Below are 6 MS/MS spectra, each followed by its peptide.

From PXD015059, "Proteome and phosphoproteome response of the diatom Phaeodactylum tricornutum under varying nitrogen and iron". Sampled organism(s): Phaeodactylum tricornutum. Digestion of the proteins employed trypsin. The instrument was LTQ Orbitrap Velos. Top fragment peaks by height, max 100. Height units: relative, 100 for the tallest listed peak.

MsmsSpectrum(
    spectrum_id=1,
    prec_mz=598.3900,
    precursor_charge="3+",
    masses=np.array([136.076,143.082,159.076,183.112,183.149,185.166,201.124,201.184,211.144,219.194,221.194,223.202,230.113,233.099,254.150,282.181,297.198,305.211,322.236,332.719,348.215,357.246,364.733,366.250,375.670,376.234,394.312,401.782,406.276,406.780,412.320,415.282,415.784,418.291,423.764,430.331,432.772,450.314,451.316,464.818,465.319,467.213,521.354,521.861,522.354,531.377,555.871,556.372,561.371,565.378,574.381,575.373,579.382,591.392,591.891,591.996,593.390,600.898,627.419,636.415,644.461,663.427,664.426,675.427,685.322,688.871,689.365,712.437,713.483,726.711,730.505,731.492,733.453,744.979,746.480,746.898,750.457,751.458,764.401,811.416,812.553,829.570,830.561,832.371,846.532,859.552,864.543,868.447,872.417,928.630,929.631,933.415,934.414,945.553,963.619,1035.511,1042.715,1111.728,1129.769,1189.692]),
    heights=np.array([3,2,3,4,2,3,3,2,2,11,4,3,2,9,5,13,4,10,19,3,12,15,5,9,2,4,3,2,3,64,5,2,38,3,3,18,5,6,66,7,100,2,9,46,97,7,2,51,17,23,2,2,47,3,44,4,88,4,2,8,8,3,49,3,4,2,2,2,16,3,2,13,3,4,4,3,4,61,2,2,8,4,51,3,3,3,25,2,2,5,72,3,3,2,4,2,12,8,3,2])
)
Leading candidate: (itraq8)-LLLSVVLSAAAK(itraq8)
Posterior probability: 0.99
Modified residues: an iTRAQ 8-plex tag on the N-terminus and an iTRAQ 8-plex tag on K12
Mass error: -9.2 ppm
Interpreted peaks:
y2: 522.35
y3: 593.39
b6: 929.63
y1: 451.32
y5: 751.46
b5: 830.56
y4: 664.43
y6: 864.54
b4-H2O: 713.48
b4: 731.49
b7: 1042.72
intact tag: 305.21
b3: 644.46
b5-H2O: 812.55
b8-H2O: 1111.73
b2: 531.38
y6++: 432.77
int LS-H2O: 183.11
y7: 963.62
y3++: 297.20
y5++: 376.23
y5-H2O: 733.45
y4++: 332.72
y6-H2O: 846.53
int LS: 201.12
y6-H2O++: 423.76
int SA: 159.08
b1: 418.29
int AA: 143.08
int SAA: 230.11

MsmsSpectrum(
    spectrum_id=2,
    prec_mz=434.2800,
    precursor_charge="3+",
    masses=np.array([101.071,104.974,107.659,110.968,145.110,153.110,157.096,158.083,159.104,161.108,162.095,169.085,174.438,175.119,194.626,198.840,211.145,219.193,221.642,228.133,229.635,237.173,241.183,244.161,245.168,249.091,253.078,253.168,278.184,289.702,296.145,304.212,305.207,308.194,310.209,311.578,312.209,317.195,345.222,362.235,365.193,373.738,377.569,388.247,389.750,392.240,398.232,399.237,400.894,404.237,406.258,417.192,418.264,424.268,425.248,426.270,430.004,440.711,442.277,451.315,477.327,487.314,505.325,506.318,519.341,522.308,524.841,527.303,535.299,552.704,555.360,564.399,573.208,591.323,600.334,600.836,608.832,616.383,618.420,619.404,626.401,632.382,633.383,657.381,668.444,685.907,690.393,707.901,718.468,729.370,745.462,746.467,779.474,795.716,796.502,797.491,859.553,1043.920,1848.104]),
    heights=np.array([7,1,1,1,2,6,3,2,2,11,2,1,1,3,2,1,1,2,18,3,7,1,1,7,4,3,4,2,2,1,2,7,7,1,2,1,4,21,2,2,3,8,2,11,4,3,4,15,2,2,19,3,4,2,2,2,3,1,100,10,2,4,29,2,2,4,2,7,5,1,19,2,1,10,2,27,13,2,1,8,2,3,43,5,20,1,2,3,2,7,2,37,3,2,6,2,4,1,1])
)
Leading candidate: (itraq8)-TVQLLPLGR
Posterior probability: 0.99
Modified residues: an iTRAQ 8-plex tag on the N-terminus
Mass error: +0.0 ppm
Interpreted peaks:
y4: 442.28
b3: 633.38
b4: 746.47
b2: 505.33
y6: 668.44
b1: 406.26
y5: 555.36
y4++: 221.64
imm Q: 101.07
y7: 796.50
b2-H2O: 487.31
b5: 859.55
y1: 175.12
int VQ: 228.13
y7-NH3: 779.47
y5++: 278.18
y4-H2O: 424.27
y3: 345.22
a2: 477.33
y4-NH3: 425.25
int LP: 211.15

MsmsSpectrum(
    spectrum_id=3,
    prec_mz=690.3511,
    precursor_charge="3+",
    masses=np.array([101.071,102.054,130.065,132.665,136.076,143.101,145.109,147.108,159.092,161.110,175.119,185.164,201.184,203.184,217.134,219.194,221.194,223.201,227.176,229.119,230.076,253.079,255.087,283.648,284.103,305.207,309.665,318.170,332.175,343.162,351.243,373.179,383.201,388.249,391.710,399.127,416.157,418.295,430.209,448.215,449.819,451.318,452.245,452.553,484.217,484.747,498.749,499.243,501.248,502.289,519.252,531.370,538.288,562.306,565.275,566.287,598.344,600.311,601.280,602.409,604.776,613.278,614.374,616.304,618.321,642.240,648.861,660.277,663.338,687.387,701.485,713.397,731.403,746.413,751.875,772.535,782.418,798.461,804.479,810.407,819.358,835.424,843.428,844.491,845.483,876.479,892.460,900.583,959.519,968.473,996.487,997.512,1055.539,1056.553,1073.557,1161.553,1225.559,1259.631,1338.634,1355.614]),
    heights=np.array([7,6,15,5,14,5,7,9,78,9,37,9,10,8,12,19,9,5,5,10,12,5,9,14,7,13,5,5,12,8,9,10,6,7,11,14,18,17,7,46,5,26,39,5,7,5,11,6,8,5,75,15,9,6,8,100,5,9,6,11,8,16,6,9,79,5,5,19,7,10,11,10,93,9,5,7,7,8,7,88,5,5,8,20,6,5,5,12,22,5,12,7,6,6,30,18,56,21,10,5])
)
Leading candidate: (itraq8)-M(ox)NPFWNDILVAGTDR
Posterior probability: 0.99
Modified residues: an iTRAQ 8-plex tag on the N-terminus and oxidation on M1
Mass error: -1.9 ppm
Interpreted peaks:
b2: 566.29
y7: 731.40
b4: 810.41
y6: 618.32
imm W: 159.09
y5: 519.25
b7: 1225.56
y4: 448.22
b1: 452.25
y1: 175.12
y10: 1073.56
y9: 959.52
y11: 1259.63
y8: 844.49
int PFWND: 660.28
b7-CH4SO: 1161.55
int WND: 416.16
int ND: 230.08
b5: 996.49
b8: 1338.63
y3-H2O: 373.18
y7-H2O: 713.40
int DI: 229.12
y6-H2O: 600.31
b4-CH4SO: 746.41
a2: 538.29
y5-H2O: 501.25
int NDI: 343.16
b3: 663.34
y4-H2O: 430.21
a4: 782.42
y10-NH3: 1056.55
y10-H2O: 1055.54
b2-CH4SO: 502.29
int IL: 227.18
y6++: 309.67

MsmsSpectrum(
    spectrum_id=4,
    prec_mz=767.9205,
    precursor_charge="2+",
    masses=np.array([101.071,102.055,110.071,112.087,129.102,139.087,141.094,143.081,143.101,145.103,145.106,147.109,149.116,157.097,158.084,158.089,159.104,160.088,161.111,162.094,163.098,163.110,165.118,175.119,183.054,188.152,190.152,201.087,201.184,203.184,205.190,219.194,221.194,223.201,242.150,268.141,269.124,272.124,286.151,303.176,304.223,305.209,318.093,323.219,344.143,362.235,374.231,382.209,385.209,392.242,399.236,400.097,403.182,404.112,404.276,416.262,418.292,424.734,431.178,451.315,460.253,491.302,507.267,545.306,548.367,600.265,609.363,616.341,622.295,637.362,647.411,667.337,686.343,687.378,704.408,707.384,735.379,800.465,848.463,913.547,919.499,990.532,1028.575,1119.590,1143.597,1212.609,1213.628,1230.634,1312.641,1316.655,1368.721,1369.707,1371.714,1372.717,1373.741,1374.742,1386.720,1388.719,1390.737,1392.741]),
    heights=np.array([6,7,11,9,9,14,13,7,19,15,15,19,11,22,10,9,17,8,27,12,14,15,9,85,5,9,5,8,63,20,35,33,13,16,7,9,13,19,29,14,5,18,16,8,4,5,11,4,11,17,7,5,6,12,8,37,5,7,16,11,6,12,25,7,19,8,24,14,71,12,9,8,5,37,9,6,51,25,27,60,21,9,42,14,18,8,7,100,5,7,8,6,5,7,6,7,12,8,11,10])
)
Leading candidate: (itraq8)-SDDLIAAEIQR
Posterior probability: 0.99
Modified residues: an iTRAQ 8-plex tag on the N-terminus
Mass error: -2.7 ppm
Interpreted peaks:
y1: 175.12
b3: 622.30
y8: 913.55
b4: 735.38
y9: 1028.58
y6: 687.38
y3: 416.26
y2-NH3: 286.15
b5: 848.46
b2: 507.27
y7: 800.47
b6: 919.50
int AAE: 272.12
y10: 1143.60
b1: 392.24
y2: 303.18
y5: 616.34
b8: 1119.59
int IAAE: 385.21
b7: 990.53
imm R-NH3: 112.09
imm E: 102.06
y4: 545.31
y3-NH3: 399.24
a4: 707.38
imm Q: 101.07
int DDL: 344.14

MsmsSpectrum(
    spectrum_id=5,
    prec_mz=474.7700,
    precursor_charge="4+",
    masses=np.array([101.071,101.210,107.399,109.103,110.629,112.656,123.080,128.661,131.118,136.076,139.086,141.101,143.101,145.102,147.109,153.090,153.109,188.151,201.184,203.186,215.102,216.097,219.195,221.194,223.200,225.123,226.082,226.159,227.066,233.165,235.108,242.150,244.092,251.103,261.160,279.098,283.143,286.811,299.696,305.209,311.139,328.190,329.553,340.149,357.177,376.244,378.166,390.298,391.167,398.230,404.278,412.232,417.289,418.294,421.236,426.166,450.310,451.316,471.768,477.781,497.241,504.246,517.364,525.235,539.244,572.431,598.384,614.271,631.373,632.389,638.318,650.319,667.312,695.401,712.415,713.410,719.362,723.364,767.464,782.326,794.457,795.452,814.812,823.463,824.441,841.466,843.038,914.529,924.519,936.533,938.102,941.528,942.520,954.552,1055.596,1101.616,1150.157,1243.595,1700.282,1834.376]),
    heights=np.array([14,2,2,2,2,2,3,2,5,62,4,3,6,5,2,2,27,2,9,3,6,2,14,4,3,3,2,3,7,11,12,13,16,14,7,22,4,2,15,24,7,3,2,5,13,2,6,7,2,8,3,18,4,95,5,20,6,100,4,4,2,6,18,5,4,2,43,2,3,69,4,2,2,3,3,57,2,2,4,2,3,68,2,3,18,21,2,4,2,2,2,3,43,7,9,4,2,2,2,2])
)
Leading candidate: (itraq8)-LVDYFLQDFK(itraq8)
Posterior probability: 0.99
Modified residues: an iTRAQ 8-plex tag on the N-terminus and an iTRAQ 8-plex tag on K10
Mass error: -7.6 ppm
Interpreted peaks:
y1: 451.32
b1: 418.29
b3: 632.39
b4: 795.45
imm Y: 136.08
y3: 713.41
y2: 598.38
b5: 942.52
intact tag: 305.21
int DY: 279.10
y4: 841.47
int DYF: 426.17
b2: 517.36
y4-H2O++: 412.23
y4-NH3: 824.44
int QD: 244.09
y2++: 299.70
int DY-CO: 251.10
imm Q: 101.07
int LQD: 357.18
int LQ: 242.15
int FL-CO: 233.17
b6: 1055.60
a1: 390.30
int YF: 311.14
y5: 954.55
int FL: 261.16
int VD: 215.10
int FLQD: 504.25
int VDY: 378.17
y4++: 421.24
int VDYF: 525.24
int DYFL: 539.24
int YF-CO: 283.14
a5: 914.53
y5++: 477.78
y6: 1101.62
y4-H2O: 823.46
y3-H2O: 695.40
y1++: 226.16
int QD-CO: 216.10
b5-H2O: 924.52
y5-H2O: 936.53

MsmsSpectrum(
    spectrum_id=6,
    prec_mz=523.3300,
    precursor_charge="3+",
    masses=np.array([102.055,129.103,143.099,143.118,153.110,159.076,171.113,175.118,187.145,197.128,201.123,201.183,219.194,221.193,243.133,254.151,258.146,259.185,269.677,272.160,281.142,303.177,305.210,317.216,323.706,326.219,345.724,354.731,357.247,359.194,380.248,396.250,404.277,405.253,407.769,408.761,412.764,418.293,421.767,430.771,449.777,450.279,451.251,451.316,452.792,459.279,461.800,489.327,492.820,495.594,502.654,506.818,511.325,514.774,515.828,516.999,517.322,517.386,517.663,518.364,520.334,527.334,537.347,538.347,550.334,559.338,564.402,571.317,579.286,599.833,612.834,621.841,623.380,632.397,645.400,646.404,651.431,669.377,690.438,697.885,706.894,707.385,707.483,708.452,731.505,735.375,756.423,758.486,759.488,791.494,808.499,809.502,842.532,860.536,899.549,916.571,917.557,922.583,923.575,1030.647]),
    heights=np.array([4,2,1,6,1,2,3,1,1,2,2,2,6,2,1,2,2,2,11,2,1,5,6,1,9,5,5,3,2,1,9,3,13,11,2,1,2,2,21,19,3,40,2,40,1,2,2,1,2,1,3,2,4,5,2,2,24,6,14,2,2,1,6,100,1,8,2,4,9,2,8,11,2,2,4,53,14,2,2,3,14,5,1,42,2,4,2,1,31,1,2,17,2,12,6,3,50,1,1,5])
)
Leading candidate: (itraq8)-VLELTGLSK(itraq8)
Posterior probability: 0.99
Modified residues: an iTRAQ 8-plex tag on the N-terminus and an iTRAQ 8-plex tag on K9
Mass error: -7.9 ppm
Interpreted peaks:
y2: 538.35
b3: 646.40
b6: 917.56
y4: 708.45
y1: 451.32
b4: 759.49
y5: 809.50
y3: 651.43
b1: 404.28
b5: 860.54
y5++: 405.25
y2++: 269.68
b6-H2O: 899.55
int GL-CO: 143.12
intact tag: 305.21
b7: 1030.65
y4-H2O++: 345.72
y3++: 326.22
imm E: 102.06
int GL: 171.11
y5-H2O++: 396.25
y4++: 354.73
y6++: 461.80
int LTG: 272.16
int TG: 159.08
y4-H2O: 690.44
y2-H2O: 520.33
int LS: 201.12
b5-H2O: 842.53
int GLS: 258.15
int LTG-H2O: 254.15
y3-H2O++: 317.22
y6-H2O++: 452.79
int LE: 243.13
y6: 922.58
y5-H2O: 791.49